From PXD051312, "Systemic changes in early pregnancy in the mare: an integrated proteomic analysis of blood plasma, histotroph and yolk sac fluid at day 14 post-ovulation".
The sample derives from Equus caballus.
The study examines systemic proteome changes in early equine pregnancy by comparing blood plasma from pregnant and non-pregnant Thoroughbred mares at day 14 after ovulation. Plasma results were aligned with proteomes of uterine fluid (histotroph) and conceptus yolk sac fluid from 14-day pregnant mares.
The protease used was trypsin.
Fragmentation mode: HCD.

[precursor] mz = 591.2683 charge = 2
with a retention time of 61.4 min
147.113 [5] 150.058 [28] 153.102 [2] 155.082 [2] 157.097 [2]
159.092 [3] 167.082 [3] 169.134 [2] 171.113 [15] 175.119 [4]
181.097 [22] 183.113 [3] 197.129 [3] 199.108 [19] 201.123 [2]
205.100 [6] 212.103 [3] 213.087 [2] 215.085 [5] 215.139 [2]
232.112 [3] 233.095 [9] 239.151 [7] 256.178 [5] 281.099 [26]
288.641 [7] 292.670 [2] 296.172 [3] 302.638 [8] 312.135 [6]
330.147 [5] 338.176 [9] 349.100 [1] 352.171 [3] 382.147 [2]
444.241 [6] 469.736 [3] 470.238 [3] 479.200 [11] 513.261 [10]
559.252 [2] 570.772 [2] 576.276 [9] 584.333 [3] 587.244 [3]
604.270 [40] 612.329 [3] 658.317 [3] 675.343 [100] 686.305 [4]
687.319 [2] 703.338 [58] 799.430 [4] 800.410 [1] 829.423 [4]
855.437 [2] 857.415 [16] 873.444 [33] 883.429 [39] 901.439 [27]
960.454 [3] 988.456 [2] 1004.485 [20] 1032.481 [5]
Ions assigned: 150.058 = y1, 281.099 = y2, 382.147 = y3, 479.200 = y4, 256.178 = b2, 444.241 = b4, 604.270 = b5, 302.638 = b5²⁺, 703.338 = b6, 352.171 = b6²⁺, 901.439 = b8, 1032.481 = b9, 239.151 = b2-NH3, 296.172 = b3-NH3, 587.244 = b5-NH3, 686.305 = b6-NH3, 883.429 = b8-H2O, 576.276 = a5, 675.343 = a6, 873.444 = a8, 1004.485 = a9, 169.134 = internal-VP-CO, 171.113 = internal-PT-CO, 181.097 = internal-PT-H2O, 197.129 = internal-VP, 199.108 = internal-PT, 205.100 = internal-TM-CO, 215.085 = internal-TM-H2O, 233.095 = internal-TM, 330.147 = internal-PTM, 349.100 = internal-GMC(+57.02)
Sequence: VRGMC(+57.02)VPTMM (prob. 99%)
Elemental formula: C47H84N14O13S4; Calculated monoisotopic mass: 1180.5225 Da; Precursor mass error: -0.4 ppm; Bonds covered: 7 of 9; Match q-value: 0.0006; Measured neutral mass: 1180.522 Da; Residues whose order the peaks leave open: V1-R2, G3-M4